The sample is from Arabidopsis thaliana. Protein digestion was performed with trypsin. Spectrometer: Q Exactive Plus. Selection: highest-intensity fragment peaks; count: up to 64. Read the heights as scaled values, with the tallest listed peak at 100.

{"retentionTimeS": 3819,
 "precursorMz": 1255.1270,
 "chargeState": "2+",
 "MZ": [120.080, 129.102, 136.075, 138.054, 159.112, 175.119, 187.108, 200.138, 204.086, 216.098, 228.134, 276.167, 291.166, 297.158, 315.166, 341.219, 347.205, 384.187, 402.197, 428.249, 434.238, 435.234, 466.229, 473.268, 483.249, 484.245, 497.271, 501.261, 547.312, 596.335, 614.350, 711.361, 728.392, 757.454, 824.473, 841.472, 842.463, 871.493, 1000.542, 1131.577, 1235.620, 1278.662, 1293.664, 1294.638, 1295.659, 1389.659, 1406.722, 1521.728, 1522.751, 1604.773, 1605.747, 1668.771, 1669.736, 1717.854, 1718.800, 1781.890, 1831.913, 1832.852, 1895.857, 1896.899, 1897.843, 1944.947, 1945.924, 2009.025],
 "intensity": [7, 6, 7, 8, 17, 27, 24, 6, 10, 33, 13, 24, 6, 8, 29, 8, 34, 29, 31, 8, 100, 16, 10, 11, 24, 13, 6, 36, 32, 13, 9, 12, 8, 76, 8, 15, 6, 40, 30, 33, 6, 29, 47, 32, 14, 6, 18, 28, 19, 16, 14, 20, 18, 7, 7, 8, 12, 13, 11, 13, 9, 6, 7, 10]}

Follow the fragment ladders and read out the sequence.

A precursor at m/z 1255.1270 with charge 2+ means a neutral mass of 2508.239 Da.

y series, C-terminal residue first, counted from water plus a proton (19.018):
y1 175.119: +156.101 = R
y2 276.167: +101.048 = T
y3 347.205: +71.038 = A
y4 434.238: +87.033 = S
y5 547.312: +113.074 = L/I
y7 757.454: +210.142 = a gap that could be L/I + P
y8 871.493: +114.039 = N
y9 1000.542: +129.049 = E
y10 1131.577: +131.035 = M
y11 1278.662: +147.085 = F
y12 1406.722: +128.060 = Q
y14 1668.771: +262.049 = a gap that could be D + M(+15.99)
Last y ion to whole peptide (MH+): 840.48 = an unassigned stretch

b series, N-terminal end first, starting from the mass of a proton (1.007):
b2 187.108: +186.101 = a gap that could be S + V
b4 402.197: +215.089 = a gap that could be N + T, or Q + S
b5 501.261: +99.064 = V
b6 614.350: +113.089 = L/I
b7 728.392: +114.042 = N
b8 841.472: +113.080 = L/I

That gives {186.101}{215.089}VLNL{262.049}QFMEN{210.142}LSATR; these steps do not settle the rest. L = Leu or Ile.

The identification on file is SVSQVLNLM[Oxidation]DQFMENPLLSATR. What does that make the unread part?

SV accounts for the 186.101 gap (calc. 186.100).
SQ accounts for the 215.089 gap (calc. 215.091).
M[Oxidation]D accounts for the 262.049 gap (calc. 262.062).
PL accounts for the 210.142 gap (calc. 210.137).
Calculated mass 2508.235 Da; observed 2508.239 Da.

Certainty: 98%
Annotated peaks:
  175.12 y1
  276.17 y2
  347.21 y3
  434.24 y4
  547.31 y5
  757.45 y7
  871.49 y8
  1000.54 y9
  1131.58 y10
  1278.66 y11
  1406.72 y12
  1521.73 y13
  1668.77 y14
  1781.89 y15
  187.11 b2
  402.20 b4
  501.26 b5
  614.35 b6
  728.39 b7
  841.47 b8
  1389.66 y12-NH3
  1604.77 y14-CH4SO
  1717.85 y15-CH4SO
  384.19 b4-H2O
  483.25 b5-H2O
  484.25 b5-NH3
  596.34 b6-H2O
  711.36 b7-NH3
  1832.85 b16-NH3
  1944.95 b17-H2O
  1945.92 b17-NH3
  159.11 a2
  473.27 a5
  200.14 int(QV-CO)
  216.10 int(SQ)
  228.13 int(QV)
  297.16 int(VSQ-H2O)
  315.17 int(VSQ)
  341.22 int(QVL)
  428.25 int(SQVL)
  120.08 F immonium